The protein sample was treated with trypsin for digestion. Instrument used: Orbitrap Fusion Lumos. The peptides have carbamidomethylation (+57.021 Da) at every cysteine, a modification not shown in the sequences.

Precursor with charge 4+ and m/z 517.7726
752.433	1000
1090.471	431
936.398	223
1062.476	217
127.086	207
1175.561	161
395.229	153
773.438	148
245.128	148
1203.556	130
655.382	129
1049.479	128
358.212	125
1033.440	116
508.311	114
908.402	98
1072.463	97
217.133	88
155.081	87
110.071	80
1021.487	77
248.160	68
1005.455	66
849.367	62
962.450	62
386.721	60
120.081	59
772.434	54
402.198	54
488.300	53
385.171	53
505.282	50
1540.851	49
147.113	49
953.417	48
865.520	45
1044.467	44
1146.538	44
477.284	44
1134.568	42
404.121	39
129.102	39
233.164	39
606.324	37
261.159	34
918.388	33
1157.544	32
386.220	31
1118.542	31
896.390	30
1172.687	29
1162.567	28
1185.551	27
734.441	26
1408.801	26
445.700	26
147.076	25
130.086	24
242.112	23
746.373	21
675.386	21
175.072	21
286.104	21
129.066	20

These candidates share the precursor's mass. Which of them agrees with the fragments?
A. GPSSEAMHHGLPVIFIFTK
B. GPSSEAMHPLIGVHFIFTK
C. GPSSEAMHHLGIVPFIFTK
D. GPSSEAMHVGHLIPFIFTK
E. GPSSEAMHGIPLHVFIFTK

The answer is D, GPSSEAMHVGHLIPFIFTK. Matches (b and y ions) = 8 for A, 8 for B, 9 for C, 15 for D and 8 for E.

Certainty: 0.99
Marked peaks:
  147.113 y_1
  248.160 y_2
  395.229 y_3
  508.311 y_4
  655.382 y_5
  752.433 y_6
  865.520 y_7
  1172.687 y_10
  1408.801 y_12
  155.081 b_2
  242.112 b_3
  896.390 b_9
  953.417 b_10
  1090.471 b_11
  1203.556 b_12
  129.102 y_1-H2O
  130.086 y_1-NH3
  1072.463 b_11-H2O
  1185.551 b_12-H2O
  127.086 a_2
  1062.476 a_11
  1175.561 a_12
  147.076 internal-SS-CO
  175.072 internal-SS
  217.133 internal-PF-CO
  233.164 internal-FI-CO
  245.128 internal-PF
  261.159 internal-FI
  358.212 internal-IPF
  505.282 internal-PFIF
  606.324 internal-PFIFT
  110.071 Imm-H
  120.081 Imm-F